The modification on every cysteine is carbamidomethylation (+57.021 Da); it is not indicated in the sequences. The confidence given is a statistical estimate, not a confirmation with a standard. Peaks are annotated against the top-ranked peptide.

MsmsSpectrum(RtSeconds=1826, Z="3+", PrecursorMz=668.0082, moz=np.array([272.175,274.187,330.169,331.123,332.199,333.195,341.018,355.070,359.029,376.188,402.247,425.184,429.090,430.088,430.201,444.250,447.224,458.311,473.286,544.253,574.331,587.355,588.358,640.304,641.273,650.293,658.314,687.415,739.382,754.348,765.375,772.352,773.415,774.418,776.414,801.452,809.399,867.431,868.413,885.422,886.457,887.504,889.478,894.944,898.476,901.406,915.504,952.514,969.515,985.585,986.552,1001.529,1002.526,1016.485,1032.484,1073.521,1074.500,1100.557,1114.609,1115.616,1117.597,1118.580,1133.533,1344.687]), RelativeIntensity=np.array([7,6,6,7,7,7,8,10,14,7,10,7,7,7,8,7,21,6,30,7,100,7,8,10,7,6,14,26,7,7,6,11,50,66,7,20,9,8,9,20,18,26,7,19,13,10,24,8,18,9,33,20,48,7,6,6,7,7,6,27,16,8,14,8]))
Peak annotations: 274.19 y2, 330.17 b3, 402.25 y3, 473.29 y4, 574.33 y5, 640.30 b6-H2O, 641.27 b6-NH3, 658.31 b6, 687.42 y6, 754.35 b7-H2O, 772.35 b7, 801.45 y7, 867.43 b8-H2O, 868.41 b8-NH3, 885.42 b8, 898.48 y8-NH3, 915.50 y8, 969.52 y9-NH3, 986.55 y9, 1016.49 b9, 1100.56 y10-NH3, 1117.60 y10, 1344.69 y12
Possible identities:
#1 DLTDNVNLMANNLTAQVR | 99%
Mods: none | Monoisotopic mass: 2000.9949 Da | Error: +3.9 ppm | Backbone bonds with an ion: 12 of 17 | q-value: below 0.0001 | Source protein: histidine kinase (HNV28_12560, A0A7Y4IHB7)
Looks chimeric with: AFLDIGEEGLIR/2 at m/z 666.86, with 332.20 b3, 447.22 b4, 458.31 y4, 587.36 y5, 773.42 y7, 1001.53 y9, 1114.61 y10

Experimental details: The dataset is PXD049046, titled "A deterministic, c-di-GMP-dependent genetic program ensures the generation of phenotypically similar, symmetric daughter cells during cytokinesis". Sample origin: Myxococcus xanthus. Conditions of this sample: material: cells; treatment: biotin 100 µM and cephalexin 35 µg/ml; time: 4 h; medium: 1% CTT liquid medium; extract: streptavidin enrichment of biotinylated proteins, on-bead tryptic digest. Enzyme used for proteolysis: trypsin. Fragment spectra were generated by HCD and measured on Orbitrap Exploris 480.